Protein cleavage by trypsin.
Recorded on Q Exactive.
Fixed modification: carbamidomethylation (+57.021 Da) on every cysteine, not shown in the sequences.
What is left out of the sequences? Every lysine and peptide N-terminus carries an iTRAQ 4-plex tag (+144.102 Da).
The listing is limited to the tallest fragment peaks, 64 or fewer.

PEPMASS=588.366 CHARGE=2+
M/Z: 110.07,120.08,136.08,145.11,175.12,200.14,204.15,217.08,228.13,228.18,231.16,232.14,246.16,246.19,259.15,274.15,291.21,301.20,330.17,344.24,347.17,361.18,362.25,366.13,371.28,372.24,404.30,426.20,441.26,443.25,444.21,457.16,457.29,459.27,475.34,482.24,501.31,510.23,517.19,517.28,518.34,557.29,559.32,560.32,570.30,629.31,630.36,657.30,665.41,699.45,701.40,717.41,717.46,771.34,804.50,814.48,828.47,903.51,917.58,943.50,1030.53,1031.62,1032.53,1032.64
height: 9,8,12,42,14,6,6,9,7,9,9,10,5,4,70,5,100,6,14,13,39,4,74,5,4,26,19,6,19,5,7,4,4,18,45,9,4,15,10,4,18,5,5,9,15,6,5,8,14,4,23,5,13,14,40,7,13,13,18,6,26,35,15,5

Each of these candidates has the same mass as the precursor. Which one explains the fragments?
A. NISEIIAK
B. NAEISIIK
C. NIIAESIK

Answer: A

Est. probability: 98%
What each peak is:
  291.21 y1
  362.25 y2
  259.15 b1
  475.34 y3
  145.11 cleaved tag
  804.50 y6
  372.24 b2
  701.40 b5
  441.26 b3-18
  917.58 y7
  459.27 b3
  570.30 b4-18
  330.17 int(ISE)
  344.24 a2
  717.46 y5
  231.16 a1
  217.08 int(SE)
  814.48 b6
  443.25 int(ISEI)
  699.45 y5-18